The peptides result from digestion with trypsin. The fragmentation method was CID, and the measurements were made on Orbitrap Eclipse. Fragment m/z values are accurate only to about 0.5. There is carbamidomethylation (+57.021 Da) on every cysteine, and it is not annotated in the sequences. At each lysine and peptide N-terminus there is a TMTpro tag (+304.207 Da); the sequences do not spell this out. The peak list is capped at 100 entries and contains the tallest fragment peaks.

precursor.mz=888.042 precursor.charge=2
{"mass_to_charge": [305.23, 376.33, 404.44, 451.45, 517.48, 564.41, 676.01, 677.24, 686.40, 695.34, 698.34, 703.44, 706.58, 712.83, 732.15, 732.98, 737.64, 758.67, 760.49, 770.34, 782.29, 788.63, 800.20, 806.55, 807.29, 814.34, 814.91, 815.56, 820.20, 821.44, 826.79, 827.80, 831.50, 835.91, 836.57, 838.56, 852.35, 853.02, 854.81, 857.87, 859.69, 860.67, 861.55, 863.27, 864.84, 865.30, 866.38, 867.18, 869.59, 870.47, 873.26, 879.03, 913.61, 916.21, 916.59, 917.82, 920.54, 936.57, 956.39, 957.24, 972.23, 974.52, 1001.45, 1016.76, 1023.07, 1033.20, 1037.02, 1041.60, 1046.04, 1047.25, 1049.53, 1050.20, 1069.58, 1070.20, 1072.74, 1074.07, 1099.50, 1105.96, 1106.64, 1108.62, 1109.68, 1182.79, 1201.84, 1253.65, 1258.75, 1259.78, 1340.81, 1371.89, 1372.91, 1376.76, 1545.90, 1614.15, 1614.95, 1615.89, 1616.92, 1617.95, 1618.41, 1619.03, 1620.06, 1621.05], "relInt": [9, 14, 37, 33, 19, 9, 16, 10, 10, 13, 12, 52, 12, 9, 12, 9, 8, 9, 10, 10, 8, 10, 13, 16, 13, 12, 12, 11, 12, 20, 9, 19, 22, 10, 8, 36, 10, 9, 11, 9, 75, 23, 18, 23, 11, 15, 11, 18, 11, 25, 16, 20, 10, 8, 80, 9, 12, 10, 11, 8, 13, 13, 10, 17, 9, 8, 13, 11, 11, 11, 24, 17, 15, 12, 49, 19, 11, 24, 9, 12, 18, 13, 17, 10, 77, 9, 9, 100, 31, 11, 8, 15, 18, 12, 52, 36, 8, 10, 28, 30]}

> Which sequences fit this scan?
  VLGEGVPILASFLR: 99%

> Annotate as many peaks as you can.
1371.89	y13
916.59	y8
1258.75	y12
859.69	b6
703.44	b4
1072.74	y10
404.44	b1
1372.91	y13 isotope
860.67	b6 isotope
879.03	precursor-H2O++
517.48	b2
1201.84	y11
376.33	a1
1182.79	b9
706.58	y6
760.49	b5
1259.78	y12 isotope
1340.81	b11